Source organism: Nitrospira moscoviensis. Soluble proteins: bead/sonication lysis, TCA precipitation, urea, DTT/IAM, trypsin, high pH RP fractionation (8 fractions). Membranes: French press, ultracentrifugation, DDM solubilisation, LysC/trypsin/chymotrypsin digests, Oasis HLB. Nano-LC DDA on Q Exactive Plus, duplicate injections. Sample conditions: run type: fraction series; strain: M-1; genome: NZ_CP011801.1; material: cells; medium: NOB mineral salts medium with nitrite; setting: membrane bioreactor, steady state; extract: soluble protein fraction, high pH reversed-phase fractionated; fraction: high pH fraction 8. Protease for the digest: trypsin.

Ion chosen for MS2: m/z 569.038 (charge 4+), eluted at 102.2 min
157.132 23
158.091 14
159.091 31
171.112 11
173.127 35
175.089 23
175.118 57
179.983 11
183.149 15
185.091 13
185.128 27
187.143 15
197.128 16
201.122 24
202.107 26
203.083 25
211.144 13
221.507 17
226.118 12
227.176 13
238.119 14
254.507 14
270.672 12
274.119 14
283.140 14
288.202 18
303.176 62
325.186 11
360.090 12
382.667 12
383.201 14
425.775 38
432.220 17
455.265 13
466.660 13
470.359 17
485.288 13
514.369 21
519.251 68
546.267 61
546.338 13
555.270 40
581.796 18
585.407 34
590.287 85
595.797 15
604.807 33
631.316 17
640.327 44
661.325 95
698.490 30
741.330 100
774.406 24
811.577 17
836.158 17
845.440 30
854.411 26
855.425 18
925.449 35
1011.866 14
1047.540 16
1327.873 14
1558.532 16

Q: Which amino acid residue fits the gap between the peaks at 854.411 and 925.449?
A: For a gap of 71.038, the match is alanine (A), with residue mass 71.037.

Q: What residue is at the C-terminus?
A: Arginine, i.e. R.

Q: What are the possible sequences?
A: RPEWGDLATTVAMALAASEQR (prob. 0.99)

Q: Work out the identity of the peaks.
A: 175.118 = y1 +R; 303.176 = y2 +Q; 432.220 = y3 +E; 519.251 = y4 +S; 590.287 = y5 +A; 661.325 = y6 +A; 774.406 = y7 +L; 845.440 = y8 +A; 383.201 = b3 +RPE; 741.330 = b6 +WGD; 854.411 = b7 +L; 925.449 = b8 +A; 158.091 = y1-NH3; 555.270 = b10-H2O++; 604.807 = b11-H2O++; 640.327 = b12-H2O++; 157.132 = internal LA-CO; 171.112 = internal VA; 173.127 = internal TV-CO; 175.089 = internal AM-CO; 185.128 = internal LA; 201.122 = internal TV; 203.083 = internal AM; 274.119 = internal AMA; 159.091 = immonium W
Probably mixed in: GPQALTEAQLLAILLR [z=3] - 283.140 = b3; 288.202 = y2; 514.369 = y4; 585.407 = y5; 698.490 = y6; 811.577 = y7